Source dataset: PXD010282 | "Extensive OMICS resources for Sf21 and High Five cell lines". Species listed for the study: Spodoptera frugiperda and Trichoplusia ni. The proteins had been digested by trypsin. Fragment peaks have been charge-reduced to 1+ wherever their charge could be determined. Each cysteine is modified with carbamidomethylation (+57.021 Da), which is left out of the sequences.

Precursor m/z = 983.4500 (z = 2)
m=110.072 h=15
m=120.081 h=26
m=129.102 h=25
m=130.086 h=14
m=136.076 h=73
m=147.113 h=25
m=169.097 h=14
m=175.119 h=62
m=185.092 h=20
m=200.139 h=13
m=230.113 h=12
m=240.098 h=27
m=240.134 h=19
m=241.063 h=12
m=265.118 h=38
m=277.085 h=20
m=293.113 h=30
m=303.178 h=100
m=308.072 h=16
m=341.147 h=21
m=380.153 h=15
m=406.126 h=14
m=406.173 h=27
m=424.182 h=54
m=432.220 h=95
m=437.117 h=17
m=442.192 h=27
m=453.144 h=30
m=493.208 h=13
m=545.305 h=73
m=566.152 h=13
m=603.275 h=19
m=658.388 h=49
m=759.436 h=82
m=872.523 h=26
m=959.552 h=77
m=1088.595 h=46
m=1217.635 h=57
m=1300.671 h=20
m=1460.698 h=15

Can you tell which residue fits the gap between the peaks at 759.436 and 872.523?
The gap equals 113.087 and corresponds to leucine or isoleucine (L/I), which has a residue mass of 113.084.

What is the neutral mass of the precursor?
Take the m/z, subtract 1.00728, multiply what remains by 2, and you get 1964.885 Da.

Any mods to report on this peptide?
Yes. Mods: cyclisation to pyroglutamate on the N-terminus and oxidation on M6.

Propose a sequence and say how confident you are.
(-17.03)-QQTTCM(+15.99)EESLTLLEQR [99%]

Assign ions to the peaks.
  175.119 y1
  303.178 y2
  432.220 y3
  545.305 y4
  658.388 y5
  759.436 y6
  872.523 y7
  959.552 y8
  1088.595 y9
  1217.635 y10
  240.098 b2
  341.147 b3
  442.192 b4
  1300.671 y11-64
  1460.698 y12-64
  424.182 b4-18
  230.113 int(QT)
  277.085 int(M(+15.99)E)
  308.072 int(CM(+15.99))
  406.126 int(M(+15.99)EE)
  437.117 int(CM(+15.99)E)

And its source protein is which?
Calcium-binding and coiled-coil domain-containing protein 1-like (LOC118271270, A0A9R0ELK9, Spodoptera frugiperda), residues 52 to 67.

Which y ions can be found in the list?
y1, y2, y3, y4, y5, y6, y7, y8, y9 and y10.